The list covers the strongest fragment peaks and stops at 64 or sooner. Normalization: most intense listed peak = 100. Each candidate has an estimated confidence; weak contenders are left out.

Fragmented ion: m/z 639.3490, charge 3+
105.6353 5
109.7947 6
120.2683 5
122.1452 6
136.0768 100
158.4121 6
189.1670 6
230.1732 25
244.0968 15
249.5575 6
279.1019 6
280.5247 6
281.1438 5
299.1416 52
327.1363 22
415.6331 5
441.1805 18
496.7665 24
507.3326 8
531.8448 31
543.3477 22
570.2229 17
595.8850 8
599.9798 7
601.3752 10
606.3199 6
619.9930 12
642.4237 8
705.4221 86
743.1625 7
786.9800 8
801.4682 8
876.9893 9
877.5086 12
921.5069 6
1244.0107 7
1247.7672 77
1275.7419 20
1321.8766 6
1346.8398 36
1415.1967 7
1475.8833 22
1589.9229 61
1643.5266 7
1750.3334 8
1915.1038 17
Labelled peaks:
  705.4221 y4
  531.8448 y5²⁺ +K[TMT6plex]
  1247.7672 y7 +GQ
  1346.8398 y8 +V
  1475.8833 y9 +E
  1589.9229 y10 +N
  876.9893 y11²⁺ +Y
  327.1363 b2 +YY
  441.1805 b3 +N
  570.2229 b4 +E
  606.3199 b8²⁺
  299.1416 a2
  244.0968 internal NE
  543.3477 internal GQK[TMT6plex]
  136.0768 immonium Y
  230.1732 tag ion
Candidate peptides: {"YYNEVGQK[TMT6plex]PTMK[TMT6plex]": "99%"}
Precursor error: -1.4 ppm
Backbone bonds with an ion: 7 of 11
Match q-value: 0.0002
Protein match: Ferrochelatase, mitochondrial (Fech, P22315)
Location: 208-219
Taxon: Mus musculus
Precursor neutral mass: 1915.025 Da
Order taken from the database: G6-Q7, P9-K12

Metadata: The sample was obtained from Mus musculus. Conditions of this sample: material: brain myelin; mixed conditions: wild type and FA2H knockout at 6, 13 and 17 months. The digestion used trypsin. The experiment used LTQ Orbitrap Velos as its mass spectrometer. Fragments with a clear isotope pattern were recalculated as singly charged ions.